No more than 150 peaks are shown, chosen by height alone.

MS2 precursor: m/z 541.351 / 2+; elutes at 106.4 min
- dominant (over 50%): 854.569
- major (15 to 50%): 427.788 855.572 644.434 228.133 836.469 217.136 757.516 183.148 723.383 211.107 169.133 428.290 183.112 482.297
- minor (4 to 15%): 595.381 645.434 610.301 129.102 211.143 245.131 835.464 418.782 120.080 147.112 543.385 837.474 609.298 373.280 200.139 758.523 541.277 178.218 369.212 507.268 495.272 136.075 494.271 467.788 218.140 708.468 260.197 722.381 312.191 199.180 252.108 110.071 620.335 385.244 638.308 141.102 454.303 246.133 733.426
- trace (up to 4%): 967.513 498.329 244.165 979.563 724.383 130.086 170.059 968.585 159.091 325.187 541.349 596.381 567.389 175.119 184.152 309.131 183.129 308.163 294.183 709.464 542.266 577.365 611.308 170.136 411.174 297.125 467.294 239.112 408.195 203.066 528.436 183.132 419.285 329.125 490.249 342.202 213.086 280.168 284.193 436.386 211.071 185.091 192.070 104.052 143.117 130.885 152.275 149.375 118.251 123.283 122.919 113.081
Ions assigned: 147.112 (y1), 260.197 (y2), 373.280 (y3), 543.385 (y5), 644.434 (y6), 757.516 (y7), 854.569 (y8), 427.788 (y8++), 228.133 (b2), 325.187 (b3), 129.102 (y1-H2O), 130.086 (y1-NH3), 418.782 (y8-H2O++), 211.107 (b2-NH3), 308.163 (b3-NH3), 200.139 (a2), 541.349 (precursor++), 183.148 (internal-PL-CO), 211.143 (internal-PL), 294.183 (internal-PLT-H2O), 312.191 (internal-PLT), 369.212 (internal-PLTG), 385.244 (internal-LTGI), 482.297 (internal-PLTGI), 595.381 (internal-PLTGII), 184.152 (internal-PL-CO iso1), 419.285 (y8-H2O++ iso1), 428.290 (y8++ iso1), 596.381 (internal-PLTGII iso1), 645.434 (y6 iso1), 758.523 (y7 iso1), 855.572 (y8 iso1)
Peptide: INPLTGIILK (confident, 99%)
Modified residues: none
Cleavages seen: 7 of 9
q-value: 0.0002
Source protein: Lysosome membrane protein 2 (SCARB2, Q14108)
Organism: Homo sapiens
Neutral mass: 1080.687 Da

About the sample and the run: Taxonomy: Homo sapiens. Sample conditions: material: retinal pigment epithelium, organelle-enriched fraction; clinical group: early AMD (Minnesota Grading System stage 2). enzyme=trypsin. The spectra were recorded on Orbitrap Fusion Lumos.